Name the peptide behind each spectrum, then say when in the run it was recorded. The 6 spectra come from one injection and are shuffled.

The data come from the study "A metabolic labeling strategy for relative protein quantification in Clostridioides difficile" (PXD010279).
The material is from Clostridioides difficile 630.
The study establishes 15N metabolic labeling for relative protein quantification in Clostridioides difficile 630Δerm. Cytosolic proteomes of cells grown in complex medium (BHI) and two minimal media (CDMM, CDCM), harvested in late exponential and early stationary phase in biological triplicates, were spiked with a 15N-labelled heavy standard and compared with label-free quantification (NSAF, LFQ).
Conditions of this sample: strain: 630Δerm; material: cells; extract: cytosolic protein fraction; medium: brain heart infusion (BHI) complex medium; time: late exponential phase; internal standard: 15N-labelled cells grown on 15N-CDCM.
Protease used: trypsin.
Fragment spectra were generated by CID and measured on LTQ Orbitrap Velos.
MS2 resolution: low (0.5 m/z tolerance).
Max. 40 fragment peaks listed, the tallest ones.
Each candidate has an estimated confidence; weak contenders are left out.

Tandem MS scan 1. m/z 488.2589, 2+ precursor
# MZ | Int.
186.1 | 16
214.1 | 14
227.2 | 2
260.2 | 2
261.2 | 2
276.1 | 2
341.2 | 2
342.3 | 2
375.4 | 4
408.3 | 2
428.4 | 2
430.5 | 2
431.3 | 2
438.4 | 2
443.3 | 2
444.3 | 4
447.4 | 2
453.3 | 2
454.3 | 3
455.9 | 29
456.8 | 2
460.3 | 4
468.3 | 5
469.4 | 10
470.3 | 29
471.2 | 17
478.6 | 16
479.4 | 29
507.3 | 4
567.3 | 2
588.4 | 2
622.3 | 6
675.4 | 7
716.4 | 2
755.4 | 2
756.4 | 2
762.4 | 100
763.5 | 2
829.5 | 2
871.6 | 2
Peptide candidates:
1) NVSSVNDIK, 99%
Fragment matches: 260.2 is y2+, 375.4 is y3+, 588.4 is y5+, 675.4 is y6+, 762.4 is y7+, 214.1 is b2+, 716.4 is b7+, 829.5 is b8+, 469.4 is b5-H2O+, 470.3 is b5-NH3+, 186.1 is a2+, 479.4 is precursor-H2O++, 763.5 is y7+ iso1
RT (min): 24.6

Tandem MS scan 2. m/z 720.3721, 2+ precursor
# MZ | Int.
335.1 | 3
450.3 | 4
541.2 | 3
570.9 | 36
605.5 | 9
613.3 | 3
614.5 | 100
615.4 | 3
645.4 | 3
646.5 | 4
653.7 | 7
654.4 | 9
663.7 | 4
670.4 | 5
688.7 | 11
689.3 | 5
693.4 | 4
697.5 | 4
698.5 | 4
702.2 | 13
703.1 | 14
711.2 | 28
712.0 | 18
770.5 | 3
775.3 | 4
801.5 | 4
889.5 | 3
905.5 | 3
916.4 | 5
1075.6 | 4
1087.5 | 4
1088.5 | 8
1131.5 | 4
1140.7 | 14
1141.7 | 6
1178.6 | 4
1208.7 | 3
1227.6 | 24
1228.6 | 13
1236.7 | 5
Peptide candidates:
1) IVSPNQMGYFVGK, 99%
Fragment matches: 450.3 is y4+, 613.3 is y5+, 670.4 is y6+, 801.5 is y7+, 1140.7 is y10+, 570.9 is y10++, 1227.6 is y11+, 614.5 is y11++, 770.5 is b7+, 1236.7 is b11+, 605.5 is y11-H2O++, 1208.7 is a11+, 711.2 is precursor-H2O++, 1141.7 is y10+ iso1, 1228.6 is y11+ iso1
RT (min): 54.7

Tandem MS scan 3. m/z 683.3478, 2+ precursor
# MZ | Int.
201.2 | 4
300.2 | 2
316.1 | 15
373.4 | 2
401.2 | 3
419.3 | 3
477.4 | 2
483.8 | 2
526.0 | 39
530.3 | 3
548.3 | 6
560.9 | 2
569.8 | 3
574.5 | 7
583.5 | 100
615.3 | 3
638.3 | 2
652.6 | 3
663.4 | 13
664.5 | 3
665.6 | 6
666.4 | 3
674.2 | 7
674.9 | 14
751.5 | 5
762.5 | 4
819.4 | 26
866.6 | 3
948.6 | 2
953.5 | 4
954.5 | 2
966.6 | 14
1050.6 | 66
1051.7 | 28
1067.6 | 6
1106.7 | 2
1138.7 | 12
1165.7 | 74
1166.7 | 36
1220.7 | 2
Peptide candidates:
1) TVDPSDNTYILK, 99%
Fragment matches: 373.4 is y3+, 751.5 is y6+, 866.6 is y7+, 953.5 is y8+, 1050.6 is y9+, 526.0 is y9++, 1165.7 is y10+, 583.5 is y10++, 201.2 is b2+, 316.1 is b3+, 615.3 is b6+, 1106.7 is b10+, 954.5 is y8+ iso1, 1051.7 is y9+ iso1, 1166.7 is y10+ iso1
RT (min): 45.4

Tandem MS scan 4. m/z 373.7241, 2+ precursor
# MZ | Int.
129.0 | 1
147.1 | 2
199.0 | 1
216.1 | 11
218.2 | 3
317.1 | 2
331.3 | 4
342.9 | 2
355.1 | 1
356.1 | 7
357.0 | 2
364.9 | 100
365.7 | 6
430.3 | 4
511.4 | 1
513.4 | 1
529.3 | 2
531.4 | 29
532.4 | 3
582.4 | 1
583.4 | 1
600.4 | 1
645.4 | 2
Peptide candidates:
1) TNTVIAK, 99%
Fragment matches: 147.1 is y1+, 218.2 is y2+, 331.3 is y3+, 430.3 is y4+, 531.4 is y5+, 216.1 is b2+, 529.3 is b5+, 600.4 is b6+, 364.9 is precursor-H2O++, 532.4 is y5+ iso1
RT (min): 15.6

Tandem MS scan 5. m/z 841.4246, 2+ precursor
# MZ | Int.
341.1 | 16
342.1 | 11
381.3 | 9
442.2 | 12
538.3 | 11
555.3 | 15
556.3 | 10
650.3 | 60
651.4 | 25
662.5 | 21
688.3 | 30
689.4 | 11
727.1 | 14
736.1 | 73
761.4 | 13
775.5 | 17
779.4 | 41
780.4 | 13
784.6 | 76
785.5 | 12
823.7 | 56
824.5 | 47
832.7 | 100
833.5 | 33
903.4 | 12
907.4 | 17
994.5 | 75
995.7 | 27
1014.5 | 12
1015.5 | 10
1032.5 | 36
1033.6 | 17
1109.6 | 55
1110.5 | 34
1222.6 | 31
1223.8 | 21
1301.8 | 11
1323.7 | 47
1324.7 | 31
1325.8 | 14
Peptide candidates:
1) NPFTLDSKEPTASFK, 99%
Fragment matches: 381.3 is y3+, 650.3 is y6+, 779.4 is y7+, 907.4 is y8+, 994.5 is y9+, 1109.6 is y10+, 1222.6 is y11+, 1323.7 is y12+, 662.5 is y12++, 736.1 is y13++, 784.6 is y14++, 688.3 is b6+, 903.4 is b8+, 1032.5 is b9+, 1301.8 is b12+, 761.4 is y7-H2O+, 727.1 is y13-H2O++, 341.1 is b3-H2O+, 442.2 is b4-H2O+, 555.3 is b5-H2O+, 1014.5 is b9-H2O+, 775.5 is b7+ or y14-H2O++, 832.7 is precursor-H2O++, 651.4 is y6+ iso1, 689.4 is b6+ iso1, 780.4 is y7+ iso1, 995.7 is y9+ iso1, 1033.6 is b9+ iso1, 1110.5 is y10+ iso1, 1223.8 is y11+ iso1, 1324.7 is y12+ iso1
RT (min): 70.8

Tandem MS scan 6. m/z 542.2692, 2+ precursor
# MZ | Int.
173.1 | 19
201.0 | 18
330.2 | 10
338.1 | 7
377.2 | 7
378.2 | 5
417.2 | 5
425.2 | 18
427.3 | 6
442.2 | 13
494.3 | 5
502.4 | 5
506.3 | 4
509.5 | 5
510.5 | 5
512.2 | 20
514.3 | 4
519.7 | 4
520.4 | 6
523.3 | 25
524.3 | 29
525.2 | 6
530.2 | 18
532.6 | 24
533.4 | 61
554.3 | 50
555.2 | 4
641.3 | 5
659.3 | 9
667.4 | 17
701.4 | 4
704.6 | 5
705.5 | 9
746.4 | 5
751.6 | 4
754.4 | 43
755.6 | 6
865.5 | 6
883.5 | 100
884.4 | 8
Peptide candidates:
1) SIESLESYR, 99%
Fragment matches: 338.1 is y2+, 425.2 is y3+, 554.3 is y4+, 667.4 is y5+, 754.4 is y6+, 883.5 is y7+, 442.2 is y7++, 201.0 is b2+, 330.2 is b3+, 417.2 is b4+, 530.2 is b5+, 659.3 is b6+, 746.4 is b7+, 865.5 is y7-H2O+, 512.2 is b5-H2O+, 641.3 is b6-H2O+, 173.1 is a2+, 502.4 is a5+, 533.4 is precursor-H2O++, 555.2 is y4+ iso1, 755.6 is y6+ iso1, 884.4 is y7+ iso1
RT (min): 46.5